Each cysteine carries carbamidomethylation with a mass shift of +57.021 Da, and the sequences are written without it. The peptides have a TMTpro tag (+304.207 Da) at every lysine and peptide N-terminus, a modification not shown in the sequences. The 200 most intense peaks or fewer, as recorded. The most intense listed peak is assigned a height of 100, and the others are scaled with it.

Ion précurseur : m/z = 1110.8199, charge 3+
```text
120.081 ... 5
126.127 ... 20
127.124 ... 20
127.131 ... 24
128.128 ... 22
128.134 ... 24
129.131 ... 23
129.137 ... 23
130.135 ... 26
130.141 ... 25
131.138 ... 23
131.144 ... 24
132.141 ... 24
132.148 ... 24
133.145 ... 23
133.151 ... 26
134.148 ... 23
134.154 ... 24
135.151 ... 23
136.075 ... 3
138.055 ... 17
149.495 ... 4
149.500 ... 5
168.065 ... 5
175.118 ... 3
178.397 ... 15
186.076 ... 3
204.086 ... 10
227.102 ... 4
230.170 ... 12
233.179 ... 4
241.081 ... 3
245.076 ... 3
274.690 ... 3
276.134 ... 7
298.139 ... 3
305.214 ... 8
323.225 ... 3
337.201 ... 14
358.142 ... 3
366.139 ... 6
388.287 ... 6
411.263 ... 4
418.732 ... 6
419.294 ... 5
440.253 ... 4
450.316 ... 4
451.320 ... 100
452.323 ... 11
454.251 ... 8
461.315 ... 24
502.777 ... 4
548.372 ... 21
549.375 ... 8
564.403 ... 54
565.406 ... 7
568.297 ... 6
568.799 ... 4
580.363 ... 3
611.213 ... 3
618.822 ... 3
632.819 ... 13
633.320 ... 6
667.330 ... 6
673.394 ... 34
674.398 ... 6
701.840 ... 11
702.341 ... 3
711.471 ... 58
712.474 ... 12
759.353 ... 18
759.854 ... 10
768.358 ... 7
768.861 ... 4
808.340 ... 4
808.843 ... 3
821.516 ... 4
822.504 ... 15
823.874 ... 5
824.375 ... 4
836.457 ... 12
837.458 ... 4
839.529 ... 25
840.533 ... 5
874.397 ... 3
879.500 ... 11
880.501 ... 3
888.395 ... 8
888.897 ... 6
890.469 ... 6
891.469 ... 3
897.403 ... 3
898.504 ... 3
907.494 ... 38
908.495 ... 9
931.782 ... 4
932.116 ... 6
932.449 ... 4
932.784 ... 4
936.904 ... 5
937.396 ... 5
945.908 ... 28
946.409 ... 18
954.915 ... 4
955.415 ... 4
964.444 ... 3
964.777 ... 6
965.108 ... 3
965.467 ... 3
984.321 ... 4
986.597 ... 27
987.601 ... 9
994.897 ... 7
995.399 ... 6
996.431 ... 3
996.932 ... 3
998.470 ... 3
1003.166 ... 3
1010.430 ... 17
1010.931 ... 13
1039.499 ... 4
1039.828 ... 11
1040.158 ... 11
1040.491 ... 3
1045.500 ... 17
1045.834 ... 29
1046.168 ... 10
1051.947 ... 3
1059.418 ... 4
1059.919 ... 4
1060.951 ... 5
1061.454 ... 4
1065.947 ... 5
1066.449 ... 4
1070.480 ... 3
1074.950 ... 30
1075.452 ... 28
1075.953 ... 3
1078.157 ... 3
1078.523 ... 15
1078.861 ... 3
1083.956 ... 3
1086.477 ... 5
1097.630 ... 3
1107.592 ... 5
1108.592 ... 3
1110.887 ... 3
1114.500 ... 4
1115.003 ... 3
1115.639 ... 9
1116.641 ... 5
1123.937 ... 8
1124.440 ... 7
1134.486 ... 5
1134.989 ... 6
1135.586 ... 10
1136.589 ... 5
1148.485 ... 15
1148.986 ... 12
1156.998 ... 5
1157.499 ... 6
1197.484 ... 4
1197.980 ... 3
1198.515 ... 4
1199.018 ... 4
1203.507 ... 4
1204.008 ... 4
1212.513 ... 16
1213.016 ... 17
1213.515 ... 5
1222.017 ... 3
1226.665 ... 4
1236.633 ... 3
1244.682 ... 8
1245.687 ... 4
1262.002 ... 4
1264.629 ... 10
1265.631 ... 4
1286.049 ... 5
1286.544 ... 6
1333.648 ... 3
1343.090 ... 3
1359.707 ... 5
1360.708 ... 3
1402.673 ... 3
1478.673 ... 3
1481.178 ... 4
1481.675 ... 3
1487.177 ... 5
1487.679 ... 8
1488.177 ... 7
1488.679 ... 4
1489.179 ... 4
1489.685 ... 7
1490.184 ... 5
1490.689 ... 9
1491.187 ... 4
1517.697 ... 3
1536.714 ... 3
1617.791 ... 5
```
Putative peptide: RPDYAPMES(+79.97)S(+79.97)DEEDEEFQFIK
Probability correct: 99%
Also possible: nothing close
Chemical formula: C127[13C]14H212N28[15N]4O54P2S
Theoretical neutral mass: 3329.4374 Da
Share of listed intensity explained: 59%
Species: Homo sapiens
Neutral mass: 3329.438 Da
Order taken from the database: P2-D3, S9-D11
Interpreted peaks: y1+ 451.320, y2+ 564.403, y3+ 711.471, y4+ 839.529, y5+ 986.597, y6+ 1115.639, y7+ 1244.682, y8+ 1359.707, y10+ 1617.791, b1+ 461.315, b3+ 673.394, b3++ 337.201, b4+ 836.457, b4++ 418.732, b5+ 907.494, b5++ 454.251, b6++ 502.777, b7+ 1135.586, b7++ 568.297, b8+ 1264.629, b8++ 632.819, y4-H2O+ 821.516, y4-NH3+ 822.504, y6-H2O+ 1097.630, y7-H2O+ 1226.665, b5-NH3+ 890.469, b9-H3PO4+ 1333.648, b9-H3PO4++ 667.330, b11-H3PO4++ 808.340, b14-H3PO4++ 994.897, b15-H3PO4++ 1059.418, b16-H3PO4++ 1123.937, b17-H3PO4++ 1197.484, a5+ 879.500, a7+ 1107.592, a8+ 1236.633, precursor-H3PO4+++ 1078.157, internal-DE 245.076, internal-FQ 276.134, internal-PME 358.142, F immonium 120.081, Y immonium 136.075, intact tag 305.214, tag reporter 126.127, tag reporter 127.124, tag reporter 127.131, tag reporter 128.128, tag reporter 128.134, tag reporter 129.131, tag reporter 129.137, tag reporter 130.135, tag reporter 130.141, tag reporter 131.138, tag reporter 131.144, tag reporter 132.141, tag reporter 132.148, tag reporter 133.145, tag reporter 133.151, tag reporter 134.148, tag reporter 134.154, tag reporter 135.151, y1+ 13C 452.323, y2+ 13C 565.406, b7++ 13C 568.799, b8++ 13C 633.320, b3+ 13C 674.398, y3+ 13C 712.474, b11-H3PO4++ 13C 808.843, b4+ 13C 837.458, y4+ 13C 840.533, a5+ 13C 880.501, b5-NH3+ 13C 891.469, b5+ 13C 908.495, y5+ 13C 987.601, b14-H3PO4++ 13C 995.399, b15-H3PO4++ 13C 1059.919, a7+ 13C 1108.592, y6+ 13C 1116.641, b16-H3PO4++ 13C 1124.440, b7+ 13C 1136.589, b17-H3PO4++ 13C 1197.980, y7+ 13C 1245.687, b8+ 13C 1265.631, y8+ 13C 1360.708

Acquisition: Material from Homo sapiens was analysed. The protein sample was treated with trypsin for digestion. Setup: Orbitrap Fusion Lumos, HCD.